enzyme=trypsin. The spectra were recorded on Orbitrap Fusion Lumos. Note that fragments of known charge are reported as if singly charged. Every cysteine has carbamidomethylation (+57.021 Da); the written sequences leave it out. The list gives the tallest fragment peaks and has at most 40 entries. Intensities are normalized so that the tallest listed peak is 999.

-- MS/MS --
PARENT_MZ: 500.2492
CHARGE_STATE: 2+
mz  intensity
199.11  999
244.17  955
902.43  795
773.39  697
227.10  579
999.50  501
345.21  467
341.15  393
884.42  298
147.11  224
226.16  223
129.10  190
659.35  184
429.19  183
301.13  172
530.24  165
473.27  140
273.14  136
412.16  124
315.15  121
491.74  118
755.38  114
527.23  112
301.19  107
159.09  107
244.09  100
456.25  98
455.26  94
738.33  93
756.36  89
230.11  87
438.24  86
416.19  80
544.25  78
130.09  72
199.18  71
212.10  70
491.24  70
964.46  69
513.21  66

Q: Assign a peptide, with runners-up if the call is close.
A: {"PENWQTPK": "99%"}

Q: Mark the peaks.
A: y1-H2O (129.10) | y1-NH3 (130.09) | y1 (147.11) | imm(W) (159.09) | a2 (199.11) | internal QT-H2O (212.10) | y2-H2O (226.16) | b2 (227.10) | internal QT (230.11) | internal EN (244.09) | y2 (244.17) | internal NW-CO (273.14) | internal NW (301.13) | internal WQ (315.15) | b3 (341.15) | y3 (345.21) | internal WQT (416.19) | internal NWQ (429.19) | y4-H2O (455.26) | y4-NH3 (456.25) | y4 (473.27) | precursor-H2O^2 (491.24) | precursor-NH3^2 (491.74) | b4 (527.23) | internal NWQT (530.24) | y5 (659.35) | y6-H2O (755.38) | y6 (773.39) | y7 (902.43) | precursor (999.50)

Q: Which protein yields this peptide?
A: Small ribosomal subunit protein mS38 (Aurkaip1, Q9DCJ7, Mus musculus), residues 187 to 194.

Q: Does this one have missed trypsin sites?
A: None were missed.